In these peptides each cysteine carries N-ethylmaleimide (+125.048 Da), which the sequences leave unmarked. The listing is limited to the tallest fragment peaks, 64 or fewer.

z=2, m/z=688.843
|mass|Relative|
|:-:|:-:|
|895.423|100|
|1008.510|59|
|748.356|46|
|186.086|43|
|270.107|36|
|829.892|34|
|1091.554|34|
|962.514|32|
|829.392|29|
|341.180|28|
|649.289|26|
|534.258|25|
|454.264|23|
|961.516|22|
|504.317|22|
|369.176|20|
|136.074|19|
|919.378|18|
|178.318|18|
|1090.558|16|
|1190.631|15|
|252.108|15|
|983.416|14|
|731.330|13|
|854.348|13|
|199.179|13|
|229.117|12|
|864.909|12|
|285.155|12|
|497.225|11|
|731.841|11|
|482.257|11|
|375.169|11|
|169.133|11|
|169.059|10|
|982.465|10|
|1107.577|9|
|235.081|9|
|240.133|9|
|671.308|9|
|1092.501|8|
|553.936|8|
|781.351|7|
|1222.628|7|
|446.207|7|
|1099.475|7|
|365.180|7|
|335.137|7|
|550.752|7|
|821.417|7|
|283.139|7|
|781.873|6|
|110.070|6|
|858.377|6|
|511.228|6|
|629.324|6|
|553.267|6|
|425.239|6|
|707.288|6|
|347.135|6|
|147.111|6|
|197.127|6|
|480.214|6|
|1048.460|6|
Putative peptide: GPDVLFVDSAGSGR
Estimated probability: 0.99
Chemical formula: C59H93N17O21 | Calculated monoisotopic mass: 1375.6732 Da | Matched intensity: 41% | Bonds covered: 6 of 13 | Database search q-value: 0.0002 | Residues the ladder does not order: G1-D3, S9-R14
Fragment assignments:
b3+: 270.107
a4+: 341.180
b4+: 369.176
internal PDVL: 425.239
a5+: 454.264
b5+: 482.257
y6+: 534.258
b6+: 629.324
y7+: 649.289
y8-NH3+: 731.330
y8+: 748.356
y9+: 895.423
y10+: 1008.510
y11-NH3+: 1090.558
y11+: 1107.577

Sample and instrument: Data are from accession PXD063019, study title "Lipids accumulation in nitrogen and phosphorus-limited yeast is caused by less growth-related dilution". The study covers Yarrowia lipolytica and Rhodotorula toruloides. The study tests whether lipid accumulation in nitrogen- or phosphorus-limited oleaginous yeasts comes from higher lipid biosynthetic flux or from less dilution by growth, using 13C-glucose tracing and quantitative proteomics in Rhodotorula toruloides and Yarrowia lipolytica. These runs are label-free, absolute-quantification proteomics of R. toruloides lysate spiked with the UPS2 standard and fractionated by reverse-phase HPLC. The sample: strain: IFO0880; material: cells; method: label-free data-dependent acquisition, Orbitrap Fusion Lumos. Proteolytic enzyme: trypsin. Ion dissociation was performed by HCD.